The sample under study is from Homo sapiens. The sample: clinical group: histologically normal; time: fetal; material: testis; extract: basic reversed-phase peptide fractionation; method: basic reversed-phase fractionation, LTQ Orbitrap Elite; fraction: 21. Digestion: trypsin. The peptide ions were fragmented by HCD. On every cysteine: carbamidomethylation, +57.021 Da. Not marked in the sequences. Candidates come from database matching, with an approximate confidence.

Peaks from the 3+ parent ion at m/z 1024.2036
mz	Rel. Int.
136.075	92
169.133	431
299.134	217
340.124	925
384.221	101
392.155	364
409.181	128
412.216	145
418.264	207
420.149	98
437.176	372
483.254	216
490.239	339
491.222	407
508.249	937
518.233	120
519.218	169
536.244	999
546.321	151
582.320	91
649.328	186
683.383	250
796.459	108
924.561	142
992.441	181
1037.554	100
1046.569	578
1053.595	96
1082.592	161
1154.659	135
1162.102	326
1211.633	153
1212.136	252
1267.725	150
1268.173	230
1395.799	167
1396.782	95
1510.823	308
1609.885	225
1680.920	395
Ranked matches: {"[Gln->pyro-Glu]-QGNGPVLVCAPSNIAVDQLTEKIHQTGLK": 0.99}
Modified residues: cyclisation to pyroglutamate on the N-terminus
Matched intensity: 80%
Cleavages seen: 18 of 28
Protein match: Regulator of nonsense transcripts 1 (UPF1, Q92900)
Position in protein: 523-551
Species: Homo sapiens
Neutral mass: 3069.589 Da
Ions assigned: 299.134 internal-PSN | 340.124 b4 | 409.181 a5 | 412.216 internal-PSNI | 418.264 y4 | 420.149 b5-NH3 | 437.176 b5 | 483.254 internal-PSNIA | 508.249 a6 | 518.233 b6-H2O | 519.218 b6-NH3 | 536.244 b6 | 546.321 y5 | 582.320 internal-PSNIAV | 649.328 b7 | 683.383 y6 | 796.459 y7 | 924.561 y8 | 1037.554 y19-H2O(2+) | 1046.569 y19(2+) | 1053.595 y9 | 1154.659 y10 | 1162.102 y21(2+) | 1211.633 y22(2+) | 1212.136 y22(2+) M+1 | 1267.725 y11 | 1268.173 y23(2+) | 1395.799 y12 | 1510.823 y13 | 1609.885 y14 | 1680.920 y15